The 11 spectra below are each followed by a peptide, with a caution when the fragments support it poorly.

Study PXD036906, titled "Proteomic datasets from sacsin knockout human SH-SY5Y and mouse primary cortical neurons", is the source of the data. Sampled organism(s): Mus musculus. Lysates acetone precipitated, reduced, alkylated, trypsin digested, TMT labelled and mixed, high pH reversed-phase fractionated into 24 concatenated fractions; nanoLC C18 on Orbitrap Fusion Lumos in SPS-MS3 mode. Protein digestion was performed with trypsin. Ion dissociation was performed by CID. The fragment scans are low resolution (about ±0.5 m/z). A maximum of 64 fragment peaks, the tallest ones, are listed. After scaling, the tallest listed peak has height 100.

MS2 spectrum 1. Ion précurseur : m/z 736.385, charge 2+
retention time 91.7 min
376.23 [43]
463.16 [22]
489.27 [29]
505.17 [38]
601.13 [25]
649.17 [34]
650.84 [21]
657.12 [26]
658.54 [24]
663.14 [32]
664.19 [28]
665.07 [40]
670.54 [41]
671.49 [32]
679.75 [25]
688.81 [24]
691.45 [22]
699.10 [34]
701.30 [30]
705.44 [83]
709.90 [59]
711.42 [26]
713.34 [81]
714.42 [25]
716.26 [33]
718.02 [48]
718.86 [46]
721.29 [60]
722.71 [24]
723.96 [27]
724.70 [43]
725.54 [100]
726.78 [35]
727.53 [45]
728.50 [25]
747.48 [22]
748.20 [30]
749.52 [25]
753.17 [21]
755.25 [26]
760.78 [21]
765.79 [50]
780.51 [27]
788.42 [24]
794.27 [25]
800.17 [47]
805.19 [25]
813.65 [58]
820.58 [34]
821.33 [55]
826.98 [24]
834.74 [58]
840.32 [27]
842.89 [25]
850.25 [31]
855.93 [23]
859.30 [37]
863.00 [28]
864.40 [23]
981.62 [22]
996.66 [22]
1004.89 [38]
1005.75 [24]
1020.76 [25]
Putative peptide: no confident match

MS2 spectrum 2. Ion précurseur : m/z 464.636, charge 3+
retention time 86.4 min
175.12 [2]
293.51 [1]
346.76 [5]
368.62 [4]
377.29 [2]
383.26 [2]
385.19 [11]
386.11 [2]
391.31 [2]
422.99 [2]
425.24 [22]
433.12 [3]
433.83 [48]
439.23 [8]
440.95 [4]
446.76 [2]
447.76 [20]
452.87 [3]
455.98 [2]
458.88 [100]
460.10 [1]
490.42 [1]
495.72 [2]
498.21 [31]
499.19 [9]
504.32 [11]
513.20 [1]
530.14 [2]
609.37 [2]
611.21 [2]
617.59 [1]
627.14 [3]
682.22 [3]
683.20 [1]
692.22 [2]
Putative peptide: no confident match

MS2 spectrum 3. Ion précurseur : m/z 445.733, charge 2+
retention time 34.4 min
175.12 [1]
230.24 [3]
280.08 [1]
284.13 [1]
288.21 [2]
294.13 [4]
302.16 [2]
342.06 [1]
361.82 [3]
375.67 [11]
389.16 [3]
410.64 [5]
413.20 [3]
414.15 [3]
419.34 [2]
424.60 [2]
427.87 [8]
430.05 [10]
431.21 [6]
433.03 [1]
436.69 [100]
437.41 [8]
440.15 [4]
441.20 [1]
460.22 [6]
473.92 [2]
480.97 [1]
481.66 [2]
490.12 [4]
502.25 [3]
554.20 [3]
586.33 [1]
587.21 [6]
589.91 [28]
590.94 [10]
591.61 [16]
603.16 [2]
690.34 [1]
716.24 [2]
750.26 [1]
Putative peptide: [Acetyl]-GTTEATLR
Reliability: 90%
Peak identities: 175.12 y1, 288.21 y2, 389.16 y3, 413.20 b4-H2O, 414.15 b4-NH3, 431.21 b4, 436.69 p-H2O 2+, 460.22 y4, 502.25 b5

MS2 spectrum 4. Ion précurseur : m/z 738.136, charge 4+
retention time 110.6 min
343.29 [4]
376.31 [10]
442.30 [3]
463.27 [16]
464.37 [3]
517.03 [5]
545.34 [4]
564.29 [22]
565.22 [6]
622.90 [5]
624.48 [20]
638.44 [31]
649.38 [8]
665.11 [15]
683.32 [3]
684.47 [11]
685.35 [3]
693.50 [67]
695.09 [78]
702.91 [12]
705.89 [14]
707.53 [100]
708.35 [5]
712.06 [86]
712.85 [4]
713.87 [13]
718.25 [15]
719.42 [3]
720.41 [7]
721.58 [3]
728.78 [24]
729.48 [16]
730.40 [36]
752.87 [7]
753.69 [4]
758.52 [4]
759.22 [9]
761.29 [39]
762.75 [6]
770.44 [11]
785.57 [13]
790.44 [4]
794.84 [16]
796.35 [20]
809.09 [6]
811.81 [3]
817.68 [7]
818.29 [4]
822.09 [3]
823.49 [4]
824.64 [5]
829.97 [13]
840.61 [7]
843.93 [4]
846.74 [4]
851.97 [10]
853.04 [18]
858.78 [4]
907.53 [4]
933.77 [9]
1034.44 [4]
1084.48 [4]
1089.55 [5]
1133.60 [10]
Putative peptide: unidentified

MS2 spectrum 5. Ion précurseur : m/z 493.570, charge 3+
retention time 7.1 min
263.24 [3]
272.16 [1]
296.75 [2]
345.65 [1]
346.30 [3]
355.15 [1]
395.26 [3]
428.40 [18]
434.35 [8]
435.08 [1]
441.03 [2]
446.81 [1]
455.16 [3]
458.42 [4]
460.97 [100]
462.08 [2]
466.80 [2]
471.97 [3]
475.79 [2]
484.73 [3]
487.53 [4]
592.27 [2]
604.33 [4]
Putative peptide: [TMT6plex]-RHS[Phospho]PS[Phospho]PRPR
Reliability: 65%
Could also be: anything else (35%)
Peak identities: 296.75 b3-H3PO4 2+, 395.26 y6 2+, 428.40 y3, 460.97 p-H3PO4 3+, 592.27 b3-H3PO4

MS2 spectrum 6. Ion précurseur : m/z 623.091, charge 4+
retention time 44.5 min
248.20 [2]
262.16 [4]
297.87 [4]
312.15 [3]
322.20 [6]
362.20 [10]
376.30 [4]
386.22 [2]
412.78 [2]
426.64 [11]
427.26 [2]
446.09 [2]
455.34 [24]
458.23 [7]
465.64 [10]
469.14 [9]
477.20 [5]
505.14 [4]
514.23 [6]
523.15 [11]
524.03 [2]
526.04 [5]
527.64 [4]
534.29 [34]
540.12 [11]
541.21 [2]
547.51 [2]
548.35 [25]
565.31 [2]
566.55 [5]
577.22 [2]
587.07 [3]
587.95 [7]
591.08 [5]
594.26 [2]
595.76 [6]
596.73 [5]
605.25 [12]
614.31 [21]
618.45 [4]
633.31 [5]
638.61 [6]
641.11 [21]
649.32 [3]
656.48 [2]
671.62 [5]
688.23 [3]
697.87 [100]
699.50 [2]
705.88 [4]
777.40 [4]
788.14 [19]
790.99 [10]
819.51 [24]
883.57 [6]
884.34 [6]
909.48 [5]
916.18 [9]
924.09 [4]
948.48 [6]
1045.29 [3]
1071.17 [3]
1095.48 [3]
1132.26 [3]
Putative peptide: unknown

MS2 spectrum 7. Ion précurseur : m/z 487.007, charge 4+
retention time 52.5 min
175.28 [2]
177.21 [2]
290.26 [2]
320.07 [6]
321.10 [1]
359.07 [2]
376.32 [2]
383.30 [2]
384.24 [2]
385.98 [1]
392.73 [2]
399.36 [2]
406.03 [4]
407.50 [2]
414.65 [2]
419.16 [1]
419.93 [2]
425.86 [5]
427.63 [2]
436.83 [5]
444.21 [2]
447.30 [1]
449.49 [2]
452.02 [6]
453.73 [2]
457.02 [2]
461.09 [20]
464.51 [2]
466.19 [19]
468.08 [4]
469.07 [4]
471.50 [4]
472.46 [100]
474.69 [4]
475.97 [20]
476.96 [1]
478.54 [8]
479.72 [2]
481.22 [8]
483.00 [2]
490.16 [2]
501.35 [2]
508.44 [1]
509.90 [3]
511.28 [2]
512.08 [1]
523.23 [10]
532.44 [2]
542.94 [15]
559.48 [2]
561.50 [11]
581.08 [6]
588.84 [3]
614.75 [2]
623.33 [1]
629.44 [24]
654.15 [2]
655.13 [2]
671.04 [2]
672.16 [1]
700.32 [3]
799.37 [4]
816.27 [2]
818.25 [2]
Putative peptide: no confident match

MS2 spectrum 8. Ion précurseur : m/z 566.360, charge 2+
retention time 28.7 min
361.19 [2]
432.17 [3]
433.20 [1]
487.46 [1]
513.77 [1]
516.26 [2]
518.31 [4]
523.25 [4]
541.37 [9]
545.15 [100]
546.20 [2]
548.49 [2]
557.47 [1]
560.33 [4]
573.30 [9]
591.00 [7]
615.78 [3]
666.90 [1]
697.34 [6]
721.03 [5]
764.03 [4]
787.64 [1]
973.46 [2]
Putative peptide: no reliable match

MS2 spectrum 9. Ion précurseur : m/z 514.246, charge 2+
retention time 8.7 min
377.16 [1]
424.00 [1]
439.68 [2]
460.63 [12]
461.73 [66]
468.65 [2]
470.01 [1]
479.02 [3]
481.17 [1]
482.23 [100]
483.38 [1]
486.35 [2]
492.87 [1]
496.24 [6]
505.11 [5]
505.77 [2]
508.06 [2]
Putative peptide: none found

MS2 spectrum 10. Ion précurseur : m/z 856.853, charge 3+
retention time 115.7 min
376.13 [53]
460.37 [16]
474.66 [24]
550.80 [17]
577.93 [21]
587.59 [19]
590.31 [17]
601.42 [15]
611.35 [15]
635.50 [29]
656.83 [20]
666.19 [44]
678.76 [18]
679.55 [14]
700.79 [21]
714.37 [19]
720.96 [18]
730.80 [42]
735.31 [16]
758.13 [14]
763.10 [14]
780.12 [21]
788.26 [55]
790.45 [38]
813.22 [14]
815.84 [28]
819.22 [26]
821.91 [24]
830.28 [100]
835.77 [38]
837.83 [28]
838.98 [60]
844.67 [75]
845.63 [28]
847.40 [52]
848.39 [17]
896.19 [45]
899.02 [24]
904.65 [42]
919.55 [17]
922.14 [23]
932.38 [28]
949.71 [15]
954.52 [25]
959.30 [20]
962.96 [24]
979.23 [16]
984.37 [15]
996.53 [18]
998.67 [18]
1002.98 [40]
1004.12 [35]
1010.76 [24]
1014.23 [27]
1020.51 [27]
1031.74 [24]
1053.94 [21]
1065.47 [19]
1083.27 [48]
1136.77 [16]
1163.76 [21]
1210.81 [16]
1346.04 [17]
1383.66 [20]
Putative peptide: no confident match

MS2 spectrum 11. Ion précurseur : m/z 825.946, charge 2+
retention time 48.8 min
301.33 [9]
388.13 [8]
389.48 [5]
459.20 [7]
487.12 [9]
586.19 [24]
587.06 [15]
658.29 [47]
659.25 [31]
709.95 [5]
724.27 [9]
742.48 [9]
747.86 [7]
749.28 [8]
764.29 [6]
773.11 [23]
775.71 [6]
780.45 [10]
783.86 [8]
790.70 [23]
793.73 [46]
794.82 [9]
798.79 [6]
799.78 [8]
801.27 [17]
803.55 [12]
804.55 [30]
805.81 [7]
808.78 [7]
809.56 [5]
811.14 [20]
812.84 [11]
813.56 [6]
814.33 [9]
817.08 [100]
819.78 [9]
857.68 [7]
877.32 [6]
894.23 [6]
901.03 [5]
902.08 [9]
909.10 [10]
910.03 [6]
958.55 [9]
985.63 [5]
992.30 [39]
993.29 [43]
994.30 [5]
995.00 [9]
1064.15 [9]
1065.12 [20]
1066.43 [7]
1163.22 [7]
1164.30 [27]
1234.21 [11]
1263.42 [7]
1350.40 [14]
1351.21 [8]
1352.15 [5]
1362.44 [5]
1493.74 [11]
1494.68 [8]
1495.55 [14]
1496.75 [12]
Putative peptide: unknown